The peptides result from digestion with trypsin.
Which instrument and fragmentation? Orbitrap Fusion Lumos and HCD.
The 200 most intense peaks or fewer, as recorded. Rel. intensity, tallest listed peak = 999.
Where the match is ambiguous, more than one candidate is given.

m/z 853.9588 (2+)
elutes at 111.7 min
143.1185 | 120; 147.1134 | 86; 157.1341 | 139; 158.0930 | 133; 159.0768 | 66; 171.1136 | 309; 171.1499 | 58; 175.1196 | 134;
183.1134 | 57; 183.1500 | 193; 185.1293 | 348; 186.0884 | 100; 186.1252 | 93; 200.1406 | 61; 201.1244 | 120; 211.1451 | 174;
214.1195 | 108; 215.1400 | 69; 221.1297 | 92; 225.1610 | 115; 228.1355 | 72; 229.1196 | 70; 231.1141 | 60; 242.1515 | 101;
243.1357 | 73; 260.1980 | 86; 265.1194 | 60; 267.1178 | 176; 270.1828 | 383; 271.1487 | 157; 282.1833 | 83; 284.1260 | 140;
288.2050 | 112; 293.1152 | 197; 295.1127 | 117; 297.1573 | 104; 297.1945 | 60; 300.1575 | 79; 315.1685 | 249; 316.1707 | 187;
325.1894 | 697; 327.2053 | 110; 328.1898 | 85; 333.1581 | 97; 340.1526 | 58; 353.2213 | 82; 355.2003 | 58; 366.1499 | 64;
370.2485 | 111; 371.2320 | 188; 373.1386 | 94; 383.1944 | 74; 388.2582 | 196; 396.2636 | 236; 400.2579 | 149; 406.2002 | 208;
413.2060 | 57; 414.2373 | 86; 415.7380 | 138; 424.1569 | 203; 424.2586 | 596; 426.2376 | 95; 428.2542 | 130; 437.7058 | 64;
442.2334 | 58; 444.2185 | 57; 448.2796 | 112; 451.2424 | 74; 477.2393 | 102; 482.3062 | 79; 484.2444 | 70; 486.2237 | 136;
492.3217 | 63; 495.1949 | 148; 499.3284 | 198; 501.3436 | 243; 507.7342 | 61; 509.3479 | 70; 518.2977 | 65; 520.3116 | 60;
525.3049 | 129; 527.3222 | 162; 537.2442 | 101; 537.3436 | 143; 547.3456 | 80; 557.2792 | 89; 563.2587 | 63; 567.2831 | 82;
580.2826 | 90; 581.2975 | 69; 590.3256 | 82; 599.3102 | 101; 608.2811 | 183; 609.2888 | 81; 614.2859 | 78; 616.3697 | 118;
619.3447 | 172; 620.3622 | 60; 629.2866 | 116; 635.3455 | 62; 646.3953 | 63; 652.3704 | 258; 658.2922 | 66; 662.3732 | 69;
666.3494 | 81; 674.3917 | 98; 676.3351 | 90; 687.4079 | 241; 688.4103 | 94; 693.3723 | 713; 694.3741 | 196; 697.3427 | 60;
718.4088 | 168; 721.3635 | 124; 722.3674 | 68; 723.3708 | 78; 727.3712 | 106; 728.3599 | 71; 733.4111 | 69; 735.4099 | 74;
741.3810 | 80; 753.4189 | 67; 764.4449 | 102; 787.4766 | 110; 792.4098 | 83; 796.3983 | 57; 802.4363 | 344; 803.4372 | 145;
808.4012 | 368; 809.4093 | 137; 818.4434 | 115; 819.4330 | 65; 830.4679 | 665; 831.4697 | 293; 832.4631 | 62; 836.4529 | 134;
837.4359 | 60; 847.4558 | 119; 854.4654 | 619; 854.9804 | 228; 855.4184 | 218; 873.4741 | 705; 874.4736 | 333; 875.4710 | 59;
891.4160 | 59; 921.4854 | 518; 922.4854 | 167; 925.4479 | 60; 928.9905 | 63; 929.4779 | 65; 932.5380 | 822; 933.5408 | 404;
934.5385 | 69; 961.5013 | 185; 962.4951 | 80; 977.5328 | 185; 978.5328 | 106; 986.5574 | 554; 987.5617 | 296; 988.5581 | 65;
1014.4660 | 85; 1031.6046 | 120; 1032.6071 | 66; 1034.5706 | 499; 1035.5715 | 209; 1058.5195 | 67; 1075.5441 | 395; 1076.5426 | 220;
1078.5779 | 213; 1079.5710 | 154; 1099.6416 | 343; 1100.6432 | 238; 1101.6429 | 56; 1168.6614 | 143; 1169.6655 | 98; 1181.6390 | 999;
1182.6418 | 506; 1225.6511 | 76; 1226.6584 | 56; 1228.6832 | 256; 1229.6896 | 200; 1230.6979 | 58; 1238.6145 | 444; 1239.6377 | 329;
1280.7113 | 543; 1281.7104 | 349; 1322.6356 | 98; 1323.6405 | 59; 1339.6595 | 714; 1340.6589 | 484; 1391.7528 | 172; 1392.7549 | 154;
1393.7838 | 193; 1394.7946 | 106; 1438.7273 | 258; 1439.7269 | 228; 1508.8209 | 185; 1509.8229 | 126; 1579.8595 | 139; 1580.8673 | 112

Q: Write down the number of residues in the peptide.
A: Residue count: 15.

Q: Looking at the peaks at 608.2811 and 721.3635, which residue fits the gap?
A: A gap of 113.0824 fits leucine or isoleucine (L/I), residue mass 113.0841.

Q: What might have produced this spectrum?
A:
- IAMYELLADADIQLK, probability 0.99

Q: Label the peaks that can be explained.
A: y1 147.1134, y2 260.1980, y3 388.2582, y4 501.3436, y5 616.3697, y6 687.4079, y7 802.4363, y8 873.4741, y9 986.5574, y10 1099.6416, y11 1228.6832, y12 1391.7528, b2 185.1293, b5 608.2811, b6 721.3635, y3-18 370.2485, y3-17 371.2320, a2 157.1341, a5 580.2826, b5 13C 609.2888, y6 13C 688.4103, b6 13C 722.3674, y7 13C 803.4372, y8 13C 874.4736, y8 13C2 875.4710, y9 13C 987.5617, y9 13C2 988.5581, y10 13C 1100.6432, y10 13C2 1101.6429, y11 13C 1229.6896, y11 13C2 1230.6979, y12 13C 1392.7549
Further peaks fit a co-eluting peptide: KADIVFLLDGSINFR (2+, m/z 854.48): y1 175.1196, b2 200.1406, b3 315.1685, b4 428.2542, b5 527.3222, b6 674.3917, y6 693.3723, b7 787.4766, y7 808.4012, y8 921.4854, y9 1034.5706, y10 1181.6390, y11 1280.7113, y12 1393.7838, y13 1508.8209, y14 1579.8595